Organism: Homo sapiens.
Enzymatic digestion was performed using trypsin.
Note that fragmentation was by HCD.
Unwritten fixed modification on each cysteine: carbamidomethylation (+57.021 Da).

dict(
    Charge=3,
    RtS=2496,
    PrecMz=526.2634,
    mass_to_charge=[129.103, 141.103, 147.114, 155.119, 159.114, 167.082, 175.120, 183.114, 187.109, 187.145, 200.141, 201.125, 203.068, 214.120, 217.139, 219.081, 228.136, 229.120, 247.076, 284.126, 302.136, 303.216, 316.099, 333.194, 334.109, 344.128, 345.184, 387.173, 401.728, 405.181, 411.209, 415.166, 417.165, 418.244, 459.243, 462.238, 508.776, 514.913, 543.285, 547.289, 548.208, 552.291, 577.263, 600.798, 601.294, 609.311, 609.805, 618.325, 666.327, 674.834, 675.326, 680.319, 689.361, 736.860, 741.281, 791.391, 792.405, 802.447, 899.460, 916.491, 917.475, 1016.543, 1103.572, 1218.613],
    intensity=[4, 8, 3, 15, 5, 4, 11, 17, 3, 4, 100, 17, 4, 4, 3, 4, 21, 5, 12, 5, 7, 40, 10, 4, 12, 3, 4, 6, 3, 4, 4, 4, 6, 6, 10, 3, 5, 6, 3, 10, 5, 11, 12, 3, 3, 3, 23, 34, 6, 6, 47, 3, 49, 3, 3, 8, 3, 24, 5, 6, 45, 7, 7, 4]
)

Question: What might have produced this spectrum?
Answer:
* NIMDSVN(+0.98)LAAEDKR (very strong)

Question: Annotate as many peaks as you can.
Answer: 159.11 [int(SV-CO)]; 175.12 [y1]; 187.11 [int(SV)]; 200.14 [a2]; 201.13 [int(N(+0.98)L-CO)]; 203.07 [int(DS)]; 219.08 [int(MD-CO)]; 228.14 [b2]; 229.12 [int(N(+0.98)L)]; 247.08 [int(MD)]; 284.13 [int(DSV-H2O)]; 302.14 [int(DSV)]; 303.22 [y2]; 316.10 [int(MDS-H2O)]; 334.11 [int(MDS)]; 345.18 [y6++]; 401.73 [y7++]; 417.17 [int(DSVN(+0.98))]; 418.24 [y3]; 459.24 [y8++]; 508.78 [y9++]; 543.29 [y10-H2O++]; 547.29 [y4]; 552.29 [y10++]; 600.80 [y11-H2O++]; 601.29 [y5-NH3]; 609.81 [y11++]; 618.33 [y5]; 666.33 [y12-H2O++]; 675.33 [y12++]; 689.36 [y6]; 802.45 [y7]; 899.46 [y8-H2O]; 917.48 [y8]; 1016.54 [y9]; 1103.57 [y10]; 1218.61 [y11]

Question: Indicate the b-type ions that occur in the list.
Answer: b2.

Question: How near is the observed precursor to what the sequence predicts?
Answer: Referenced to the computed m/z of 526.2594, the error is +7.7 ppm.

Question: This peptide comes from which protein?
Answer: Mitofusin-1 (MFN1, Q8IWA4), residues 353 to 366.